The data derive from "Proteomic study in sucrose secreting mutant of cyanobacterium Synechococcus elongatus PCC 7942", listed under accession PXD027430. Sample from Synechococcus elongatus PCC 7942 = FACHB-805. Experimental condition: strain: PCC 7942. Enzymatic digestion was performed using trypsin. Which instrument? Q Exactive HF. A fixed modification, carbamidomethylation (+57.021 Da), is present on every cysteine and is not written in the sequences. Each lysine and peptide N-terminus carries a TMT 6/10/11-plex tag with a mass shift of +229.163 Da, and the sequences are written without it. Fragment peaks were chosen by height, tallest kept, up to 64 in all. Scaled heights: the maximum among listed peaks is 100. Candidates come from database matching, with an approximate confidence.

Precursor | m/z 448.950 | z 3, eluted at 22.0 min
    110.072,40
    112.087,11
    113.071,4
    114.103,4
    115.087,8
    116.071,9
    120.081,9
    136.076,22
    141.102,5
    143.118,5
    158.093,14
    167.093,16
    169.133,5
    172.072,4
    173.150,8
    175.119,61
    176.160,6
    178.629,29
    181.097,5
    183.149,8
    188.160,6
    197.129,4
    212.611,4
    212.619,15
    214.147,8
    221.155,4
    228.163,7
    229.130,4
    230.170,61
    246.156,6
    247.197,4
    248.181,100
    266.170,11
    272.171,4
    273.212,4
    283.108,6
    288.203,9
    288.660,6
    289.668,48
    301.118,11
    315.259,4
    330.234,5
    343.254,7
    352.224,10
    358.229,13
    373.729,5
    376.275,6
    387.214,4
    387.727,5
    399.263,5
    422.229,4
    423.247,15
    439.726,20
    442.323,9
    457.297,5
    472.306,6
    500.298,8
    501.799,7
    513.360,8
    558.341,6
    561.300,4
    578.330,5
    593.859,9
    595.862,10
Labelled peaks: 175.119 y1; 352.224 y4^2; 501.799 y7^2; 343.254 b1; 442.323 b2; 513.360 b3; 158.093 y1-17; 315.259 a1; 112.087 imm. R-17; 230.170 tag ion
Matches: {"LVAEGNKR": "99%"}
Mods: only the fixed ones | Molecular formula: C53[13C]8H107N15[15N]2O16 | Explained intensity: 25%